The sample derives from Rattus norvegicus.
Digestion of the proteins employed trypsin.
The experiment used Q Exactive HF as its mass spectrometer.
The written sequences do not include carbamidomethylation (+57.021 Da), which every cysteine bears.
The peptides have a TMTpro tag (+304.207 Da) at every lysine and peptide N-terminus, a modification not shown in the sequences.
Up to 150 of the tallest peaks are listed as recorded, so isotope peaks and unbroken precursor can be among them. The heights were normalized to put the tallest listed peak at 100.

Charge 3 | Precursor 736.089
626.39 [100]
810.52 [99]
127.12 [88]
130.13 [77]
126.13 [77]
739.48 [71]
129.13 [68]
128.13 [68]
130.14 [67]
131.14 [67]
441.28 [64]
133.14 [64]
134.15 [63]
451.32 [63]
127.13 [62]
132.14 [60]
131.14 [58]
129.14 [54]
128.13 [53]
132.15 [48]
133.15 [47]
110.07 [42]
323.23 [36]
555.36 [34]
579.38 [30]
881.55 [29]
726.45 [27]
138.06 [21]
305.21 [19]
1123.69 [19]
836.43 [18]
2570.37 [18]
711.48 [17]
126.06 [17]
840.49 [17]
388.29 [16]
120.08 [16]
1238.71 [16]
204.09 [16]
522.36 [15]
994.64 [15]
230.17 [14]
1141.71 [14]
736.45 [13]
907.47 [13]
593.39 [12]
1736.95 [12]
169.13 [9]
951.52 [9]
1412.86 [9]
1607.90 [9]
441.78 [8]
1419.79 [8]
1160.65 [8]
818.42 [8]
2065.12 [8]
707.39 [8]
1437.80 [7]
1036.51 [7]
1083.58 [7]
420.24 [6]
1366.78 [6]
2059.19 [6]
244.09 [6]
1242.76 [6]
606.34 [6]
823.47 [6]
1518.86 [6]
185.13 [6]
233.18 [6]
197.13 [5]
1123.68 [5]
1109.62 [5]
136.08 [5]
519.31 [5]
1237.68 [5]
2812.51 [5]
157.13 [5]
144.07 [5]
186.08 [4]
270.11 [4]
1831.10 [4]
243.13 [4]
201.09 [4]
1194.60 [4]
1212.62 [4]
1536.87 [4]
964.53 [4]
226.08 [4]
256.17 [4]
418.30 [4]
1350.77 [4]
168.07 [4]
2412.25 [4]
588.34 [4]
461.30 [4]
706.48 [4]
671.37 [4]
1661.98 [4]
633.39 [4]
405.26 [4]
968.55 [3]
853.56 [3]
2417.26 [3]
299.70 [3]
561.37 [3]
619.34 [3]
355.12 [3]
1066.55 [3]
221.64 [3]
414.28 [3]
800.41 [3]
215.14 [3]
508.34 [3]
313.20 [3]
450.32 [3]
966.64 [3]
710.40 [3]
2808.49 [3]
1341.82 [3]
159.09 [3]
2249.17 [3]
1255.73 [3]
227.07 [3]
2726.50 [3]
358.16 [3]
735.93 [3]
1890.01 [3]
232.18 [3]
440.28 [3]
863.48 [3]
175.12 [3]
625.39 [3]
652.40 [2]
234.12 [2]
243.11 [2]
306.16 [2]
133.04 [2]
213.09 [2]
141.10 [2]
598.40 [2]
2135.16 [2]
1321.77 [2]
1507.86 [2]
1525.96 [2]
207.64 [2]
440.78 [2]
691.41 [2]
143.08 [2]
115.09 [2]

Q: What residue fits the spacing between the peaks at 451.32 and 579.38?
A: Measured gap 128.06 versus residue mass 128.06: a match to glutamine (Q).

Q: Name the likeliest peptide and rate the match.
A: HLAIAALEDQNFQK (high)

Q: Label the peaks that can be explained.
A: 451.32 is y1 | 579.38 is y2 | 726.45 is y3 | 840.49 is y4 | 968.55 is y5 | 1083.58 is y6 | 1212.62 is y7 | 221.64 is b1++ | 555.36 is b2 | 626.39 is b3 | 739.48 is b4 | 810.52 is b5 | 881.55 is b6 | 441.28 is b6++ | 994.64 is b7 | 1123.68 is b8 | 1238.71 is b9 | 1366.78 is b10 | 561.37 is y2-H2O | 823.47 is y4-NH3 | 951.52 is y5-NH3 | 1066.55 is y6-NH3 | 414.28 is a1 | 598.40 is a3 | 711.48 is a4 | 853.56 is a6 | 966.64 is a7 | 115.09 is int. AA-CO | 143.08 is int. AA | 157.13 is int. LA-CO | 185.13 is int. LA | 215.14 is int. LE-CO | 243.11 is int. QN | 243.13 is int. LE | 244.09 is int. DQ | 256.17 is int. AIA | 358.16 is int. LED | 110.07 is H immonium | 120.08 is F immonium | 305.21 is whole tag | 126.13 is reporter | 127.12 is reporter | 127.13 is reporter | 128.13 is reporter | 128.13 is reporter | 129.13 is reporter | 129.14 is reporter | 130.13 is reporter | 130.14 is reporter | 131.14 is reporter | 131.14 is reporter | 132.14 is reporter | 132.15 is reporter | 133.14 is reporter | 133.15 is reporter | 134.15 is reporter | 441.78 is b6++ M+1

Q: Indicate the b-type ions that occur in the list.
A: b1, b2, b3, b4, b5, b6, b7, b8, b9 and b10.

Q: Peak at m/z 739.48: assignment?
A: It is b4 at m/z 739.48: the first 4 residues (HLAI), charge 1+.